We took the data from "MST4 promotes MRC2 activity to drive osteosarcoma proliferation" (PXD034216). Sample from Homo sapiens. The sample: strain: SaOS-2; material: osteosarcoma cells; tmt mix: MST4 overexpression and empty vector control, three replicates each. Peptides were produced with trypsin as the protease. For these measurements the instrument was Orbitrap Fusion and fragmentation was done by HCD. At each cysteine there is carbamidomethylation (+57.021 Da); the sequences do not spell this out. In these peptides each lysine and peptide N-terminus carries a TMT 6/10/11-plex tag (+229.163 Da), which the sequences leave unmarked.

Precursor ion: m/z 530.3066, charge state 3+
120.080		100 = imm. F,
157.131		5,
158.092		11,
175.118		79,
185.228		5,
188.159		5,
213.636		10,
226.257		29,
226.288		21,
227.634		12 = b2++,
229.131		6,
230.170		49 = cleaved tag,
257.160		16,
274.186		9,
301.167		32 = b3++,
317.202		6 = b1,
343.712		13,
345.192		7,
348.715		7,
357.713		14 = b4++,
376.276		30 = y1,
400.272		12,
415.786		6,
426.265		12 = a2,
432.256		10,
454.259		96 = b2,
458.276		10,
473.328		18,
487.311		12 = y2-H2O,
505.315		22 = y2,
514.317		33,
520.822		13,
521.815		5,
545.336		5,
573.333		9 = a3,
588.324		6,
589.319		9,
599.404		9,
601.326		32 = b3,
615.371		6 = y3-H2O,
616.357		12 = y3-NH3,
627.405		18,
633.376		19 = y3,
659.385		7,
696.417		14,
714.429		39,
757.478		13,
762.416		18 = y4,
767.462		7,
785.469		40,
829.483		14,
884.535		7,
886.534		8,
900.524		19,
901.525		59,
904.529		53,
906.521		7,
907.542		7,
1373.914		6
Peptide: SHFLLEQEK
P(correct): 99%
Other contenders: -
Formula: C67[13C]8H119N15[15N]2O20 | Calculated monoisotopic mass: 1587.9026 Da | Mass error: -2.9 ppm | From protein: ATR-interacting protein (ATRIP, Q8WXE1) | Location: 162-170 | Taxon: Homo sapiens | Measured neutral mass: 1587.898 Da